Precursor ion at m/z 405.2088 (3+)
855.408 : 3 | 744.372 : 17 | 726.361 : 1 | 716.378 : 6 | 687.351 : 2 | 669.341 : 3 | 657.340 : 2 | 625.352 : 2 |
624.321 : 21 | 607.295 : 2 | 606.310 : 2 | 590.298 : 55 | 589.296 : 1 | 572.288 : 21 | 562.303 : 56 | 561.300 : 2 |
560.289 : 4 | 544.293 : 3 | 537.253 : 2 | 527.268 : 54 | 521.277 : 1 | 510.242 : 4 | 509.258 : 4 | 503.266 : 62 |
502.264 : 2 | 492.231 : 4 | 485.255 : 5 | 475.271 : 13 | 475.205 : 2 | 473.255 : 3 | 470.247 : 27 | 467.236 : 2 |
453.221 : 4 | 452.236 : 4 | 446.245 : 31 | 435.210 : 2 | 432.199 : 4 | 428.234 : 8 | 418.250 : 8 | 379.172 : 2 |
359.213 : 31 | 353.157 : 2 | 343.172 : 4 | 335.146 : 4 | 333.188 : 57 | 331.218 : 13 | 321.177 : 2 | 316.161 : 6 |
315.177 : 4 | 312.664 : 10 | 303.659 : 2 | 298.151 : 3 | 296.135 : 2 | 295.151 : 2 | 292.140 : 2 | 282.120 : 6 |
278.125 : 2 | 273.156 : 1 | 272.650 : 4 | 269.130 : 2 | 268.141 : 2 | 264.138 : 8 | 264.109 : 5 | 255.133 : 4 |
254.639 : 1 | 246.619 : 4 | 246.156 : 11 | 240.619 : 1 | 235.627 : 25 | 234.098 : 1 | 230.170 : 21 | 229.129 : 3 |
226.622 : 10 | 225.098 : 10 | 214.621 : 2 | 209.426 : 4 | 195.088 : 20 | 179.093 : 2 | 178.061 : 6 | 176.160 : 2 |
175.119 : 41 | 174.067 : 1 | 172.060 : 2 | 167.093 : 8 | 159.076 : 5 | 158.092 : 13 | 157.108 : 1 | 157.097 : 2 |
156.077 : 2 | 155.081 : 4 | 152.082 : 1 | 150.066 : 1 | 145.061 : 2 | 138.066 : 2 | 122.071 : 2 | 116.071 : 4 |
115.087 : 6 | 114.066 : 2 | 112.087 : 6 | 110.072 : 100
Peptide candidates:
  [TMT6plex]-ESGSPGHSAR 0.99
Modifications: a TMT 6/10/11-plex tag on the N-terminus; Molecular formula: C46[13C]4H81N16[15N]O18; Precursor error: -0.4 ppm; Share of listed intensity explained: 88%; Backbone bonds with an ion: 9 of 9; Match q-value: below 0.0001
Labelled peaks:
mz,ion
110.072,imm(H)
112.087,imm(R-17)
145.061,SG internal
155.081,PG internal
157.108,y1-18
158.092,y1-17
159.076,SA internal
167.093,GH-28 internal
175.119,y1
195.088,GH internal
225.098,HS internal
226.622,y4-18^2+
229.129,y2-17
230.170,whole tag
235.627,y4^2+
246.156,y2
255.133,y5-18^2+
264.109,GHS-18 internal
264.138,y5^2+
278.125,HSA-18 internal
282.120,GHS internal
292.140,PGH internal
296.135,HSA internal
303.659,y6-18^2+
312.664,y6^2+
315.177,y3-18
316.161,y3-17
331.218,a1
333.188,y3
353.157,GHSA internal
359.213,b1
379.172,SPGH internal
418.250,a2
428.234,b2-18
446.245,b2
452.236,y4-18
453.221,y4-17
470.247,y4
475.271,a3
485.255,b3-18
503.266,b3
509.258,y5-18
510.242,y5-17
527.268,y5
562.303,a4
572.288,b4-18
590.298,b4
606.310,y6-18
607.295,y6-17
624.321,y6
669.341,b5-18
687.351,b5
716.378,a6
726.361,b6-18
744.372,b6
855.408,y9

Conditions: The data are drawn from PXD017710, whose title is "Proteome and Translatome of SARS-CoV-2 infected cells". The material is from Homo sapiens. The sample: run type: fraction series; material: cells; fraction: 7. Protease: trypsin. The instrument was Q Exactive HF, and the fragmentation method was HCD.